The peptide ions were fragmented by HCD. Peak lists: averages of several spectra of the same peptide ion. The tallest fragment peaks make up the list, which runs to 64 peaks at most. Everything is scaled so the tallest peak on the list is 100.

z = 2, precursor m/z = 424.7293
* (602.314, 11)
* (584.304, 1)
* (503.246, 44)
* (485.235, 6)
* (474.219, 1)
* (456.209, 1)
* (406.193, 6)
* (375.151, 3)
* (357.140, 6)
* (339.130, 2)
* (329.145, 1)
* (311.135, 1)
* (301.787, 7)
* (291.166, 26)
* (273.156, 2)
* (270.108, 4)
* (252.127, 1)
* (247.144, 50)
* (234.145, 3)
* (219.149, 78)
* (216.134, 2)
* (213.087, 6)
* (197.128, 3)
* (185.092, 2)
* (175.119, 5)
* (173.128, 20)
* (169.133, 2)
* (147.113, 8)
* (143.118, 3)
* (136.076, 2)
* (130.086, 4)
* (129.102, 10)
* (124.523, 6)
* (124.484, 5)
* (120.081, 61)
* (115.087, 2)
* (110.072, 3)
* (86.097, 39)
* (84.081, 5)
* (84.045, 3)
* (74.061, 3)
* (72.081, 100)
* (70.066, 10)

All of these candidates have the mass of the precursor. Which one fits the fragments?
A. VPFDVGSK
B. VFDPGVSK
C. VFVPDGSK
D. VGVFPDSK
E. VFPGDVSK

C. Matched b and y ions per candidate: 4 for A, 4 for B, 8 for C, 2 for D and 4 for E.

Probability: 0.99
Interpreted peaks:
70.066 → imm P
72.081 → imm V
84.081 → imm K-17
120.081 → imm F
129.102 → y1-18
130.086 → y1-17
147.113 → y1
169.133 → int VP-28
185.092 → int PD-28
197.128 → int VP
213.087 → int PD
216.134 → y2-18
219.149 → a2
234.145 → y2
247.144 → b2
252.127 → y5^2+
270.108 → int PDG
273.156 → y3-18
291.166 → y3
357.140 → int PDGS
406.193 → y4
485.235 → y5-18
503.246 → y5
584.304 → y6-18
602.314 → y6